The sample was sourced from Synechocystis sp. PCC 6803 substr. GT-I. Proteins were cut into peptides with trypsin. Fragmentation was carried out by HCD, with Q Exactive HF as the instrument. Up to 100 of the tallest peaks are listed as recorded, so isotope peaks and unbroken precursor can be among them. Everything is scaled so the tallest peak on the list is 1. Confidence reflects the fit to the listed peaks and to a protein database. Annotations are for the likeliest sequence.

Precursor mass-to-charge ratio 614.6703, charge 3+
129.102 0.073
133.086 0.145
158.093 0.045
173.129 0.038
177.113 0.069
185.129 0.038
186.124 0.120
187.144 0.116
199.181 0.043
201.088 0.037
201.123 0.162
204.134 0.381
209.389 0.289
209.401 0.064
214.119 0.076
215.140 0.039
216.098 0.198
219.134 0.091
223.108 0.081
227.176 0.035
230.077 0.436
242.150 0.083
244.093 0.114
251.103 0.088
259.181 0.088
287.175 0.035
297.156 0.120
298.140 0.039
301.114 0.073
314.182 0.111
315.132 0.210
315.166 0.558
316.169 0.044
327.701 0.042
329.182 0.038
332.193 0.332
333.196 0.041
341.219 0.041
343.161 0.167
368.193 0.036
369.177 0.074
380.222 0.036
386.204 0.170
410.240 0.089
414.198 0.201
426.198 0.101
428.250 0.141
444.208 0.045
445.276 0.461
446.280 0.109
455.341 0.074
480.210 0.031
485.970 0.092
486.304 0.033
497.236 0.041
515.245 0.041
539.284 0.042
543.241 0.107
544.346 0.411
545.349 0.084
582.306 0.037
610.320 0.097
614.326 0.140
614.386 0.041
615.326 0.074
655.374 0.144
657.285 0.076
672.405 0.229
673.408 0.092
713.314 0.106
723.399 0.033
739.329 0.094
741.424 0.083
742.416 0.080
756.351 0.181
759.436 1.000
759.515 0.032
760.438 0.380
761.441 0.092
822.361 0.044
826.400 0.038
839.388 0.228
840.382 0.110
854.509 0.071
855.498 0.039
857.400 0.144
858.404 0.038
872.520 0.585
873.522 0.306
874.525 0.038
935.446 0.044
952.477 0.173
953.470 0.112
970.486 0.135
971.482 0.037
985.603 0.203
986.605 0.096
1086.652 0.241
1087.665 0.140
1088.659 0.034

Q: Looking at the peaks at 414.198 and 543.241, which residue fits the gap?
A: The spacing of 129.043 matches glutamate (E), whose residue mass is 129.043.

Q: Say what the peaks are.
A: 759.44 y7+ | 872.52 y8+ | 315.17 y3-NH3+ | 445.28 y4+ | 230.08 b3+ | 544.35 y5+ | 204.13 y2+ | 760.44 y7+ iso1 | 332.19 y3+ | 873.52 y8+ iso1 | 1086.65 y10+ | 672.41 y6+ | 839.39 b9-H2O+ | 315.13 internal AEN | 985.60 y9+ | 414.20 b5+ | 216.10 internal SQ | 756.35 b8+ | 952.48 b10-H2O+ | 386.20 a5+ | 343.16 b4+ | 201.12 internal VT | 655.37 y6-NH3+ | 857.40 b9+ | 428.25 y4-NH3+ | 970.49 b10+ | 186.12 y2-H2O+ | 187.14 internal TI-CO | 244.09 internal EN | 314.18 y3-H2O+ | 446.28 y4+ iso1 | 543.24 b6+ | 986.61 y9+ iso1 | 739.33 b8-NH3+ | 673.41 y6+ iso1 | 761.44 y7+ iso2 | 545.35 y5+ iso1 | 741.42 y7-H2O+ | 242.15 internal LQ | 742.42 y7-NH3+ | 657.29 b7+ | 214.12 internal NV | 129.10 y1-H2O+ | 854.51 y8-H2O+ | 444.21 internal ENVT | 316.17 y3-NH3+ iso1 | 199.18 internal IL-CO | 515.25 a6+ | 341.22 internal QVL | 333.20 y3+ iso1 | 855.50 y8-NH3+ | 215.14 internal TI | 185.13 internal LA | 874.53 y8+ iso2 | 858.40 b9+ iso1 | 329.18 internal LSQ | 173.13 internal VT-CO | 201.09 internal AE | 971.48 b10+ iso1 | 380.22 y7++ | 227.18 internal IL

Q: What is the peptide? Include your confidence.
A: GGDLAENVTILSQVLQGK, probability 99%

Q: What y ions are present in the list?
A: y2, y3, y4, y5, y6, y7, y8, y9 and y10.

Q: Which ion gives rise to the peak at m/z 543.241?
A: The signal at m/z 543.241 is annotated b6+: the first 6 residues (GGDLAE), charge 1+.

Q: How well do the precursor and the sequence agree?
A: Referenced to the computed m/z of 614.6704, the error is -0.2 ppm.